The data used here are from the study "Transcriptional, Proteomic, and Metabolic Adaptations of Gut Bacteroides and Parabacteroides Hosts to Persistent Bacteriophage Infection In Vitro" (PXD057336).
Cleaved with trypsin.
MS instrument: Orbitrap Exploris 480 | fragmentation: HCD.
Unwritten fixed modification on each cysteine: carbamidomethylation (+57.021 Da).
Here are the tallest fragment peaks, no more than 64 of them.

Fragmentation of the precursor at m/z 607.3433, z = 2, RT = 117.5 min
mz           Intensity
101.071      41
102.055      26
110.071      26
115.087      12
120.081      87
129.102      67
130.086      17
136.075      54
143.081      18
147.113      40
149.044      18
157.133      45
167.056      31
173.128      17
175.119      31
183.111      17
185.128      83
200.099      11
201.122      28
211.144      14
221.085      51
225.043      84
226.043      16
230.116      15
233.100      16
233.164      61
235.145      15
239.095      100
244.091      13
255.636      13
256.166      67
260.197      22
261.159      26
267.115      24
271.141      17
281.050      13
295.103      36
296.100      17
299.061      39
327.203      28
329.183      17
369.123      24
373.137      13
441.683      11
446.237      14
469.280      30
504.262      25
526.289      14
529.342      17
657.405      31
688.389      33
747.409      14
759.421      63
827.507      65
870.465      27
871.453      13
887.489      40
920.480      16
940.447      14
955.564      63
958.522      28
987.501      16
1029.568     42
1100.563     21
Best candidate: LAAAQAAIEDLK (confidence 0.99)
Chemical formula: C53H92N14O18
Theoretical neutral mass: 1212.6714 Da
Error: +0.5 ppm
Explained intensity: 36%
Precursor neutral mass: 1212.672 Da
Assigned peaks:
| m/z | ion |
|---|---|
| 185.128 | b2 |
| 129.102 | y1-H2O |
| 256.166 | b3 |
| 759.421 | y7 |
| 157.133 | a2 |
| 1029.568 | y10 |
| 101.071 | imm. Q |
| 887.489 | y8 |
| 147.113 | y1 |
| 688.389 | y6 |
| 327.203 | b4 |
| 958.522 | y9 |
| 870.465 | y8-NH3 |
| 102.055 | imm. E |
| 504.262 | y4 |
| 260.197 | y2 |
| 130.086 | y1-NH3 |
| 271.141 | internal AAQ |
| 526.289 | b6 |